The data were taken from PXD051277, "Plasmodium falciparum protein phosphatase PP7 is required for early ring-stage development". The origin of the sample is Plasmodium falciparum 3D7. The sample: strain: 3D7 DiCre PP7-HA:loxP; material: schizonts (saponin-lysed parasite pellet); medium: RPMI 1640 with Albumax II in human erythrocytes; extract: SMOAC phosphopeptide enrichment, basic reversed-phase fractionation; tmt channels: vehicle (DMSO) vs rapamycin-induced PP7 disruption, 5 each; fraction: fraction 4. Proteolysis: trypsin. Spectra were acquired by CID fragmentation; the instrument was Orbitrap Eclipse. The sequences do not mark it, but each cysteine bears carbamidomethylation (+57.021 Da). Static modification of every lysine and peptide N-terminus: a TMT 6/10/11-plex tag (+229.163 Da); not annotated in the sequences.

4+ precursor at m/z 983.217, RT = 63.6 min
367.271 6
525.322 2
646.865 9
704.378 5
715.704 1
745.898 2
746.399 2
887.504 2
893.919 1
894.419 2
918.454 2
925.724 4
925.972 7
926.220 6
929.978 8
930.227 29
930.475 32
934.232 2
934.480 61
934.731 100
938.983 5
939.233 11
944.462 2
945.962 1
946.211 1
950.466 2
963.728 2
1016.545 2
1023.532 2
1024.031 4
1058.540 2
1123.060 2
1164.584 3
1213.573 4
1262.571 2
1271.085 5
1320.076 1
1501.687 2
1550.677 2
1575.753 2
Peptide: TENSLLENNSNENKS[+79.9663]ET[+79.9663]DNENSDKK (prob. 85%)
Chemical formula: C143[13C]16H263N39[15N]4O67P2
Theoretical neutral mass: 3928.8388 Da
Share of listed intensity explained: 10%
Cleavages seen: 7 of 24
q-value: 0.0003
Species: Plasmodium falciparum
Order taken from the database: T1-L6, N8-K14, S15-T17, N19-E20, N21-D23
Assignments:
367.271 6 y2(2+)
525.322 2 y5(2+)
646.865 9 y7(2+)
704.378 5 y8(2+)
715.704 1 none
745.898 2 y9-H3PO4(2+)
746.399 2 y9-H3PO4(2+) 13C
887.504 2 b6
893.919 1 y11-H3PO4(2+)
894.419 2 y11-H3PO4(2+) 13C
918.454 2 none
925.724 4 none
925.972 7 none
926.220 6 none
929.978 8 none
930.227 29 none
930.475 32 none
934.232 2 none
934.480 61 none
934.731 100 none
938.983 5 none
939.233 11 none
944.462 2 none
945.962 1 none
946.211 1 none
950.466 2 none
963.728 2 none
1016.545 2 b7
1023.532 2 b14(2+)
1024.031 4 none
1058.540 2 none
1123.060 2 none
1164.584 3 none
1213.573 4 none
1262.571 2 none
1271.085 5 none
1320.076 1 none
1501.687 2 none
1550.677 2 none
1575.753 2 none